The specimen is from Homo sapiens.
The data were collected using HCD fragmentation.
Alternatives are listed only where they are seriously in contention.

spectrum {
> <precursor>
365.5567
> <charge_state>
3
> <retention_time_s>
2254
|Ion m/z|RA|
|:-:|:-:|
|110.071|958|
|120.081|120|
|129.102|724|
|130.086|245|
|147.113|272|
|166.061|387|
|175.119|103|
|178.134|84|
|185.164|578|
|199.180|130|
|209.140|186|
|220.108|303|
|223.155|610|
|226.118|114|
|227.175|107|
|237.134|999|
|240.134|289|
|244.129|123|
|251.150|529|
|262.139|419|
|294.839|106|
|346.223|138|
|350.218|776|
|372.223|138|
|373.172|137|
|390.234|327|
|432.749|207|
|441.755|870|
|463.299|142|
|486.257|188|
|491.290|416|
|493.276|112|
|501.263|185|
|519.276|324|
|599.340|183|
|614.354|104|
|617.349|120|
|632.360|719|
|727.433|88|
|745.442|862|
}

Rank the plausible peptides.
IVHIIEKDK, 99%

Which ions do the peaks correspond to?
110.071 = immonium H; 129.102 = y1-H2O; 130.086 = y1-NH3; 147.113 = y1; 185.164 = a2; 199.180 = internal-II-CO; 209.140 = internal-VH-CO; 223.155 = internal-HI-CO; 227.175 = internal-II; 237.134 = internal-VH; 244.129 = y2-H2O; 251.150 = internal-HI; 262.139 = y2; 294.839 = y7^3; 350.218 = b3; 372.223 = y3-H2O; 373.172 = internal-EKD; 390.234 = y3; 432.749 = y7-H2O^2; 441.755 = y7^2; 463.299 = b4; 486.257 = internal-IEKD; 491.290 = y8^2; 493.276 = internal-HIIE; 501.263 = y4-H2O; 519.276 = y4; 614.354 = y5-H2O; 632.360 = y5; 727.433 = y6-H2O; 745.442 = y6